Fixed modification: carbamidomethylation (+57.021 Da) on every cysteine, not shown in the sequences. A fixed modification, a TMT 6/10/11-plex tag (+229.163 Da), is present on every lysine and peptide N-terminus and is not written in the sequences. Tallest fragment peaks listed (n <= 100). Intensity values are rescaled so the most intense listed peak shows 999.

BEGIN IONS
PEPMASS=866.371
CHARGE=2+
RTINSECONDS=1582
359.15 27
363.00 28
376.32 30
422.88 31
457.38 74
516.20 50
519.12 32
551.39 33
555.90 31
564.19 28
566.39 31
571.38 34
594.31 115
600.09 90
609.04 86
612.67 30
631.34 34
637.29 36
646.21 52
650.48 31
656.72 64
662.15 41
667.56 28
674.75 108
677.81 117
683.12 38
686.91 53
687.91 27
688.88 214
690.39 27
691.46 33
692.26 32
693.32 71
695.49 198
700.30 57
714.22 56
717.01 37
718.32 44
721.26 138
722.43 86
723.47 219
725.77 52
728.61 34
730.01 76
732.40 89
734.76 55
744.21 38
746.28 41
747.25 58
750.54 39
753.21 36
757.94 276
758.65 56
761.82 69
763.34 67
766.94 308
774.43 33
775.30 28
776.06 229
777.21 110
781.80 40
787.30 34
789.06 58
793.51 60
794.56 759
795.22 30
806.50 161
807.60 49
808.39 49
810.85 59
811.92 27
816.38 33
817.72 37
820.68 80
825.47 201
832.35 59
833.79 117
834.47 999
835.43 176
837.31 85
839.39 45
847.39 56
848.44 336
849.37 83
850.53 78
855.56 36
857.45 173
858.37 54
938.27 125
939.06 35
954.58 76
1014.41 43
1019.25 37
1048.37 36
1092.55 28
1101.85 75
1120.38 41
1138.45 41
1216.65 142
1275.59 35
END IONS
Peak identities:
mz,ion
794.56,b5
766.94,b11-H2O++
776.06,b11++
688.88,b9++
695.49,b4
857.45,prec-H2O++
1216.65,b8
938.27,y7
594.31,b3
732.40,b10++
609.04,b8++
954.58,b6
457.38,b2
516.20,y4
1138.45,y9
1275.59,y10
631.34,y5
566.39,a3
667.56,a4
Best match: VQHTVCM(ox)DCSSY
How sure: almost certain
Alternatives: none in contention
Elemental formula: C67[13C]4H111N18[15N]O25S3
Calculated mass: 1730.7265 Da
Explained intensity: 31%
Backbone bonds with an ion: 10 of 11
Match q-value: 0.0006
Protein: Ubiquitin carboxyl-terminal hydrolase 3 (USP3, Q9Y6I4)
Position in protein: 80-91
Organism: Homo sapiens
Cleavage: one end was not made by the enzyme
Order not shown by the fragments: V1-Q2

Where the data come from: The sample was taken from Homo sapiens. Sample details: run type: fraction series; strain: Jurkat; material: cells; health: T-cell acute lymphoblastic leukemia cell line; time: 4 hours; tmt channels: vehicle (DMSO) x3, ALV1 1 µM, ALV2 1 µM; fraction: 19. Protease used: trypsin. These are CID spectra acquired on Orbitrap Fusion Lumos. Fragment masses are of low resolution, good to about 0.5 m/z.